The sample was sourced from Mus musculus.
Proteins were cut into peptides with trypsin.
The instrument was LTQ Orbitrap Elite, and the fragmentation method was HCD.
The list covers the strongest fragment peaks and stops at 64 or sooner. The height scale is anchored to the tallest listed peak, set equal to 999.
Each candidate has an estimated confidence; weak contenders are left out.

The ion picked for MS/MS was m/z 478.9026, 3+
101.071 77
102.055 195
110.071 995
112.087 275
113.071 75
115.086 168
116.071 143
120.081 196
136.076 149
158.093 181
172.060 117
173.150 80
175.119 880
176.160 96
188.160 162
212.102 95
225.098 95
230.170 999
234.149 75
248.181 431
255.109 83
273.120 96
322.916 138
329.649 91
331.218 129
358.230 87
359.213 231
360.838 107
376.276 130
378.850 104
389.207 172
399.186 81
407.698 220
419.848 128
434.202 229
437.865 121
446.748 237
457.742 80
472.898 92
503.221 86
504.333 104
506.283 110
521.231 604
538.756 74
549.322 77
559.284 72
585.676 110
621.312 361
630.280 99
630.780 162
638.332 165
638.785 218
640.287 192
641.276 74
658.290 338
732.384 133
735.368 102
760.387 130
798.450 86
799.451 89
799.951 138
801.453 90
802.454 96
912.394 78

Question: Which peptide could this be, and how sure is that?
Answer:
1. (+229.16)-EFDRHSGSDR (0.99)

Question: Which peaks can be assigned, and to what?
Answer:
- 175.119: y1
- 434.202: y4
- 521.231: y5
- 658.290: y6
- 329.649: y6 2+
- 407.698: y7 2+
- 538.756: y9 2+
- 359.213: b1
- 506.283: b2
- 621.312: b3
- 389.207: b4 2+
- 457.742: b5 2+
- 158.093: y1-NH3
- 273.120: y2-NH3
- 503.221: y5-H2O
- 640.287: y6-H2O
- 641.276: y6-NH3
- 399.186: y7-NH3 2+
- 912.394: y8-NH3
- 760.387: b4-NH3
- 331.218: a1
- 472.898: prec-H2O 3+
- 225.098: HS internal
- 102.055: immonium E
- 110.071: immonium H
- 112.087: immonium R-NH3
- 120.081: immonium F
- 230.170: whole tag

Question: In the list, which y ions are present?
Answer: y1, y4, y5, y6, y7 and y9.

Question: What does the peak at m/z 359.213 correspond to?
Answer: m/z 359.213, ion b1, the first residue (E), charge 1+.

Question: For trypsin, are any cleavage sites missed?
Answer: Uncut after R4; total 1.

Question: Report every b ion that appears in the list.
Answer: b1, b2, b3, b4 and b5.